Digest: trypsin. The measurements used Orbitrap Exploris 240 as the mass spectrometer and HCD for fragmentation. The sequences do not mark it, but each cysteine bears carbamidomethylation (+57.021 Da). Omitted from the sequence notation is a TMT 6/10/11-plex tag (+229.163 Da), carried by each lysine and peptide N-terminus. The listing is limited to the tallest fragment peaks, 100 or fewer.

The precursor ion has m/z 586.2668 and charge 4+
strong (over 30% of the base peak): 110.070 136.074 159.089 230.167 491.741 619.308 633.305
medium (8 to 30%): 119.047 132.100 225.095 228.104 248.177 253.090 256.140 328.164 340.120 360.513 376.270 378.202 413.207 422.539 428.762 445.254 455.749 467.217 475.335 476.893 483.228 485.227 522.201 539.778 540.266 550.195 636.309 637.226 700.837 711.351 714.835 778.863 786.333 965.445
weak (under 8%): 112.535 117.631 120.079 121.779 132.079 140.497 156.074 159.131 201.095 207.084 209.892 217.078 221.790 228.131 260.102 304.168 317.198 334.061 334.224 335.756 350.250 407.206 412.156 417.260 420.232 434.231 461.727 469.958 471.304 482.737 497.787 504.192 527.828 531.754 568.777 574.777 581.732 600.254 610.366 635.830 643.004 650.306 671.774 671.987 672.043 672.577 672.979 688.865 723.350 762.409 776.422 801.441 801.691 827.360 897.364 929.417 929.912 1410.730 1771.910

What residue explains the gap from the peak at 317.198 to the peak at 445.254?
Gap: 128.056 | Match: glutamine (Q) | Residue mass: 128.059

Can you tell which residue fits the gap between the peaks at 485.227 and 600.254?
Between the peaks lies a gap of 115.027, matching aspartate (D), for which the residue mass is 115.027.

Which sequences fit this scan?
SQHERDPWYQWDHSEL
Estimated confidence: 0.99
Competing matches: none in contention

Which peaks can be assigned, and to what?
imm. H (110.070), y1 (132.100), imm. Y (136.074), imm. W (159.089), internal-HS-H2O (207.084), internal-SE (217.078), internal-HS (225.095), tag ion (230.167), internal-DH (253.090), b1 (317.198), b6^3 (328.164), internal-DHS (340.120), b7^3 (360.513), a2 (417.260), b8^3 (422.539), b5^2 (434.231), b2 (445.254), y4-H2O (467.217), b9^3 (476.893), b6-H2O^2 (482.737), b6-NH3^2 (483.228), y4 (485.227), b6^2 (491.741), b7-NH3^2 (531.754), b7^2 (540.266), y5 (600.254), b8^2 (633.305), b4 (711.351), b9^2 (714.835), b10^2 (778.863), y6 (786.333), y7-NH3 (897.364), b12^2 (929.417), b12^2 M+1 (929.912), b6-NH3 (965.445)